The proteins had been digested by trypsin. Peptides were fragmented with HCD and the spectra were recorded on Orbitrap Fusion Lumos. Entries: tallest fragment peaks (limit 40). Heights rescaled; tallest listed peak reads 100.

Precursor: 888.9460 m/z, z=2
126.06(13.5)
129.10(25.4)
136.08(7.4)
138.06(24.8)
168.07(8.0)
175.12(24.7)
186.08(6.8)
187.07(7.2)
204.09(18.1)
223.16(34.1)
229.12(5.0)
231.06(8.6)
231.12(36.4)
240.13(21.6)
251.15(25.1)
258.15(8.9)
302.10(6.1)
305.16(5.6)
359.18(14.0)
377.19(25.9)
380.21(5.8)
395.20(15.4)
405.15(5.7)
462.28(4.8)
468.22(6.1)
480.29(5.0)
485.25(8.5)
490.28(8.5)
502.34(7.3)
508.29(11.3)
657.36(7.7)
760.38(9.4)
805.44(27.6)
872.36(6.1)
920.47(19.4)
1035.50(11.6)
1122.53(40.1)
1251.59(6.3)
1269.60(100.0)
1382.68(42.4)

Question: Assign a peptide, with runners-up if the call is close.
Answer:
#1 EKHIFSDDSSELTIR [high, 99%]

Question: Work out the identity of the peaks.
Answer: 175.12 (y1), 223.16 (int(HI-CO)), 231.06 (int(DD)), 240.13 (b2-H2O), 251.15 (int(HI)), 258.15 (b2), 377.19 (b3-H2O), 395.20 (b3), 480.29 (a4), 485.25 (int(HIFS)), 490.28 (b4-H2O), 502.34 (y4), 508.29 (b4), 760.38 (y13(2+)), 805.44 (y7), 920.47 (y8), 1035.50 (y9), 1122.53 (y10), 1251.59 (y11-H2O), 1269.60 (y11), 1382.68 (y12)